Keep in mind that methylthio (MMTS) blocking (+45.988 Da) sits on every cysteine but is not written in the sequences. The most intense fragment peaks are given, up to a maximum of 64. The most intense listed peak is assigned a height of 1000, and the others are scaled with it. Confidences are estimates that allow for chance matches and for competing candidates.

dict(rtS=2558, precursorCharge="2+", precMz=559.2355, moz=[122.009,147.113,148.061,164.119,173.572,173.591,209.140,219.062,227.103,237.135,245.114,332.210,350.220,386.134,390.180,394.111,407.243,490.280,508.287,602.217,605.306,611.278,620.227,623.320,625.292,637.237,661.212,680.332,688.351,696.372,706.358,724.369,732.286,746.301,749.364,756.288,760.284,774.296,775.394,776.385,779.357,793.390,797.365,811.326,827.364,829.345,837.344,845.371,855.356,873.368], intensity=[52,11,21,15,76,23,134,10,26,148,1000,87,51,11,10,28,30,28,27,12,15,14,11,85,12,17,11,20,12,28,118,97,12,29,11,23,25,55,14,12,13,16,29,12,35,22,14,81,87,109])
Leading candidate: HVLGTDTCPE
Reliability: 0.99
Modifications: only the fixed ones; Formula: C45H72N12O17S2; Precursor error: -1.4 ppm; Backbone bonds with an ion: 8 of 9; Protein's organism: Mus musculus; Precursor neutral mass: 1116.456 Da
Annotated peaks:
  148.061 y1
  209.140 a2
  227.103 y2-H2O
  237.135 b2
  245.114 y2
  332.210 b3-H2O
  350.220 b3
  394.111 y3
  407.243 b4
  490.280 b5-H2O
  508.287 b5
  605.306 b6-H2O
  623.320 b6
  696.372 a7
  706.358 b7-H2O
  724.369 b7
  845.371 a8
  855.356 b8-H2O
  873.368 b8

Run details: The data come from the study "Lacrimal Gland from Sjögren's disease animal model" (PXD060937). Source organism: Mus musculus. Sample details: material: lacrimal gland; strain: BALB/c; health: healthy control; time: 38 weeks of age; extract: urea lysate, S-Trap tryptic digest. Proteolytic enzyme: trypsin. Acquisition details: instrument Orbitrap Fusion ETD, fragmentation HCD.